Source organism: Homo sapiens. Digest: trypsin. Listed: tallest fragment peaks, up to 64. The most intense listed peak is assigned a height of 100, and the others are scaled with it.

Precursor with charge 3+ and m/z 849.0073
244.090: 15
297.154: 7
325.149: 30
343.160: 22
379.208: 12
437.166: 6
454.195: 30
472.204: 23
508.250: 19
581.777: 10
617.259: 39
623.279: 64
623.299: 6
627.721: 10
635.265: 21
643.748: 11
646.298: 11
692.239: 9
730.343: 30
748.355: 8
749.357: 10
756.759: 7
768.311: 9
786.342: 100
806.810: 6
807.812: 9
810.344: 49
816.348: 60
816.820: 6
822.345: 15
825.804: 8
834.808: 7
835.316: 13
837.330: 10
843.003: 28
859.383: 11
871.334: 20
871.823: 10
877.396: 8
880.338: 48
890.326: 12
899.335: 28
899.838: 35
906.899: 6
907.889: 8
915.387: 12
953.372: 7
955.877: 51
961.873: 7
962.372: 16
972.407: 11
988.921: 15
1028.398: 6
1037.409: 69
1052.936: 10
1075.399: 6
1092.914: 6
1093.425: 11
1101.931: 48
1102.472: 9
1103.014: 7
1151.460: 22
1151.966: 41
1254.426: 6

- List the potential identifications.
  {"ENVEYIEREES[Phospho]DGEYDEFGR": "99%"}

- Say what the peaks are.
  379.208 [y3+]; 508.250 [y4+]; 623.279 [y5+]; 786.342 [y6+]; 915.387 [y7+]; 972.407 [y8+]; 1254.426 [y10+]; 627.721 [y10++]; 692.239 [y11++]; 756.759 [y12++]; 834.808 [y13++]; 899.335 [y14++]; 955.877 [y15++]; 1037.409 [y16++]; 1101.931 [y17++]; 1151.460 [y18++]; 244.090 [b2+]; 343.160 [b3+]; 472.204 [b4+]; 635.265 [b5+]; 748.355 [b6+]; 877.396 [b7+]; 581.777 [b9++]; 646.298 [b10++]; 880.338 [b14++]; 961.873 [b15++]; 825.804 [y13-H2O++]; 890.326 [y14-H2O++]; 906.899 [y15-H3PO4++]; 1028.398 [y16-H2O++]; 1052.936 [y17-H3PO4++]; 1092.914 [y17-H2O++]; 1093.425 [y17-NH3++]; 1102.472 [y18-H3PO4++]; 325.149 [b3-H2O+]; 454.195 [b4-H2O+]; 617.259 [b5-H2O+]; 730.343 [b6-H2O+]; 859.383 [b7-H2O+]; 806.810 [b13-H2O++]; 871.334 [b14-H2O++]; 871.823 [b14-NH3++]; 953.372 [b15-NH3++]; 1075.399 [b17-NH3++]; 816.348 [precursor-H3PO4+++]; 843.003 [precursor-H2O+++]; 835.316 [y13++ 13C]; 899.838 [y14++ 13C]; 962.372 [b15++ 13C]; 1151.966 [y18++ 13C]

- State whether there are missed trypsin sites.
  No cut occurred after R8, so the count is 1.

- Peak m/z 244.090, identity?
  Assignment for m/z 244.090: b2+, i.e. the first 2 residues (EN), charge 1+.

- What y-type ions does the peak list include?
  y3, y4, y5, y6, y7, y8, y10, y11, y12, y13, y14, y15, y16, y17 and y18.

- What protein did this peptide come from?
  Zinc finger Ran-binding domain-containing protein 2 (ZRANB2, O95218), residues 110 to 129.